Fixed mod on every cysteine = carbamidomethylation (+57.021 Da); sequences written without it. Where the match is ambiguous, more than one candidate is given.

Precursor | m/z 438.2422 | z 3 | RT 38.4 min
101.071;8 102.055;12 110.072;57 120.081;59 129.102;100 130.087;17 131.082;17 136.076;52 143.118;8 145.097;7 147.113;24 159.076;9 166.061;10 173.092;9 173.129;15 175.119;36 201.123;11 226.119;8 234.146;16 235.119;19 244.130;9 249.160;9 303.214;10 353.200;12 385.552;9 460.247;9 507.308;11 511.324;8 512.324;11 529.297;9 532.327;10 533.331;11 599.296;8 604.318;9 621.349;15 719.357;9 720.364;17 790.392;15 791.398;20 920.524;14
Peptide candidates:
#1 SAPHSIVNGFKR 99%
Mods: none | Calculated mass: 1311.7048 Da | Precursor mass error: +0.0 ppm | Bonds covered: 7 of 11 | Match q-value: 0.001 | Peptide ends: one end was not made by the enzyme | Order not shown by the fragments: S1-A2, S5-V7, G9-F10
Labelled peaks: y1 at 175.119, y2 at 303.214, y4 at 507.308, y5 at 621.349, y8 at 920.524, y9²⁺ at 529.297, y9³⁺ at 353.200, y10³⁺ at 385.552, b2 at 159.076, y5-NH3 at 604.318, a2 at 131.082, imm H at 110.072, imm F at 120.081

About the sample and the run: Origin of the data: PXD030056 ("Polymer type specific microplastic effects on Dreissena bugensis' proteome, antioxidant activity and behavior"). The sample under study is from Dreissena rostriformis bugensis. Experimental condition: material: digestive gland. Digestion protease: trypsin. Instrument used: Q Exactive HF-X.